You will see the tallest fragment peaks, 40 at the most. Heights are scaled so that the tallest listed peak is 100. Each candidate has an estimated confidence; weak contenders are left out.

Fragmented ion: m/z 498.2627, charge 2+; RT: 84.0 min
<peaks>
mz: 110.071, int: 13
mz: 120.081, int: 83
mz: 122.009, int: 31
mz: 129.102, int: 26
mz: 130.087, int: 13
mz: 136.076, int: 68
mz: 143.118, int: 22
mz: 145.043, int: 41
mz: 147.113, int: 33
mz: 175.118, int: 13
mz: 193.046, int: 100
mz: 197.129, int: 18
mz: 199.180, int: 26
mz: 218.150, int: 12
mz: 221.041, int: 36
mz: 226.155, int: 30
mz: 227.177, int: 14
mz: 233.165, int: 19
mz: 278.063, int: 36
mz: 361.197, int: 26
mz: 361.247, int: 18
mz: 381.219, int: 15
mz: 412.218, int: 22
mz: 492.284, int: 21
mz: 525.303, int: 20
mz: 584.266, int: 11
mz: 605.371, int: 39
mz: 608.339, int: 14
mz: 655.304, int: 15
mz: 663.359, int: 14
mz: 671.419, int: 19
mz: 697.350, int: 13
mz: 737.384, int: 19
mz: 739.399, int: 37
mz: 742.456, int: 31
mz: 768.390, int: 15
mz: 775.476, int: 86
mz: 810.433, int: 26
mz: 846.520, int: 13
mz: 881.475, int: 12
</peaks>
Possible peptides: {"C(mmts)AGLLMTLK": "90%"}
PTMs: methylthio (MMTS) blocking on C1
Formula: C42H78N10O11S3
Precursor error: +9.5 ppm
Cleavages seen: 7 of 8
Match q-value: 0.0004
Organism: Rattus norvegicus
Measured neutral mass: 994.511 Da
Residues the ladder does not order: T7-L8
Peaks accounted for:
<peaks>
mz: 110.071, int: 13 (?)
mz: 120.081, int: 83 (?)
mz: 122.009, int: 31 (a1)
mz: 129.102, int: 26 (y1-H2O)
mz: 130.087, int: 13 (y1-NH3)
mz: 136.076, int: 68 (?)
mz: 143.118, int: 22 (?)
mz: 145.043, int: 41 (?)
mz: 147.113, int: 33 (y1)
mz: 175.118, int: 13 (?)
mz: 193.046, int: 100 (a2)
mz: 197.129, int: 18 (?)
mz: 199.180, int: 26 (?)
mz: 218.150, int: 12 (?)
mz: 221.041, int: 36 (b2)
mz: 226.155, int: 30 (?)
mz: 227.177, int: 14 (?)
mz: 233.165, int: 19 (?)
mz: 278.063, int: 36 (b3)
mz: 361.197, int: 26 (?)
mz: 361.247, int: 18 (y3)
mz: 381.219, int: 15 (?)
mz: 412.218, int: 22 (?)
mz: 492.284, int: 21 (y4)
mz: 525.303, int: 20 (?)
mz: 584.266, int: 11 (?)
mz: 605.371, int: 39 (y5)
mz: 608.339, int: 14 (?)
mz: 655.304, int: 15 (?)
mz: 663.359, int: 14 (?)
mz: 671.419, int: 19 (?)
mz: 697.350, int: 13 (?)
mz: 737.384, int: 19 (?)
mz: 739.399, int: 37 (?)
mz: 742.456, int: 31 (?)
mz: 768.390, int: 15 (?)
mz: 775.476, int: 86 (y7)
mz: 810.433, int: 26 (?)
mz: 846.520, int: 13 (y8)
mz: 881.475, int: 12 (?)
</peaks>

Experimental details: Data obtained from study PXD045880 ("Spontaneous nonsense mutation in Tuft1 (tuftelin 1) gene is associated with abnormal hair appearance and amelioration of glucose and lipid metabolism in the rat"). Source organism: Rattus norvegicus. The study asks how a spontaneous nonsense mutation in the Tuft1 gene, found in the BXH6 recombinant inbred rat strain, affects glucose and lipid metabolism. Liver proteomes of four wild-type and four Tuft1 mutant BXH6 rats were compared by label-free DDA proteomics. Sample conditions: strain: BXH6 recombinant inbred; material: liver; genotype: Tuft1 nonsense mutant. Protease: trypsin. The measurements used Orbitrap Exploris 480 as the mass spectrometer and HCD for fragmentation.